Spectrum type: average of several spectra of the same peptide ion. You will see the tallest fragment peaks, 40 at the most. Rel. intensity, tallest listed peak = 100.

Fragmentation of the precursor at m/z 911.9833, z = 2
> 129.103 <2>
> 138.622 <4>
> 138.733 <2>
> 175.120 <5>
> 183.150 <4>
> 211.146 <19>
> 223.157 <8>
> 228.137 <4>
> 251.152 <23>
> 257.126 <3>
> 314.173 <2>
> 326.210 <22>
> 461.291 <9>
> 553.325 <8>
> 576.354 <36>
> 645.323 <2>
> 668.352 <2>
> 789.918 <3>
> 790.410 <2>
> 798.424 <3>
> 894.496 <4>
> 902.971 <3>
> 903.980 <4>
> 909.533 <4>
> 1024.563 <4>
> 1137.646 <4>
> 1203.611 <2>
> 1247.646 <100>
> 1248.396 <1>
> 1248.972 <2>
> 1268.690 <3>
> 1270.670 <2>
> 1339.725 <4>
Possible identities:
#1 VQQQAMIDKLDHLQR: secure, 99%
Monoisotopic mass: 1821.9520 Da | Explained intensity: 15% | Backbone bonds with an ion: 9 of 14 | Residues whose order the peaks leave open: V1-Q2, K9-L10, H12-Q14
Peak labels: y1 (175.120); y4 (553.325); y5 (668.352); y7 (909.533); y8 (1024.563); y9 (1137.646); y10 (1268.690); y11 (1339.725); y13++ (798.424); b2 (228.137); y13-NH3++ (789.918); y13-NH3++ isotope (790.410)

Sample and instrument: The sample is from Escherichia coli. Ion dissociation was performed by HCD.